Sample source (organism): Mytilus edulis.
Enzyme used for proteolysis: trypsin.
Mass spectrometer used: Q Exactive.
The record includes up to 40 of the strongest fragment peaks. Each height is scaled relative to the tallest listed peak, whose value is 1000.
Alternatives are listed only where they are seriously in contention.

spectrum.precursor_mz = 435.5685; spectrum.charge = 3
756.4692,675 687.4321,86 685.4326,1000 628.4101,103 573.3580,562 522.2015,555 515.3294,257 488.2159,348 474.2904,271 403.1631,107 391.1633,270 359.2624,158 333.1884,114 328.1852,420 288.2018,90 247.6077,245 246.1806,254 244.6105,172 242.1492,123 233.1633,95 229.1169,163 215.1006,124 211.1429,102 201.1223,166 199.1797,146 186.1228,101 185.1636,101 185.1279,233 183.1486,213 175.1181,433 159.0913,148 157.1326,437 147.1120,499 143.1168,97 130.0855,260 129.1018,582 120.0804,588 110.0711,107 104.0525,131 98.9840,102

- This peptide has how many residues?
  11 residues.

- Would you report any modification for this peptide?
  Yes. Modification(s): oxidation on M1.

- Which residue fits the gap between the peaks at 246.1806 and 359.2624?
  The spacing comes out at 113.0818. That corresponds to leucine or isoleucine (L/I), residue mass 113.0841.

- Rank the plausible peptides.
  M(ox)KDMPIVDLVK (90%) / MKDM(ox)PIVDLVK (10%)

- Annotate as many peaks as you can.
  y1 147.11
y2 246.18
y3 359.26
y4 474.29
y5 573.36
b3 391.16
b4 522.20
y1-H2O 129.10
y1-NH3 130.09
int IVD 328.19
imm M 104.05

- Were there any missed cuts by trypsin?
  1: after K2.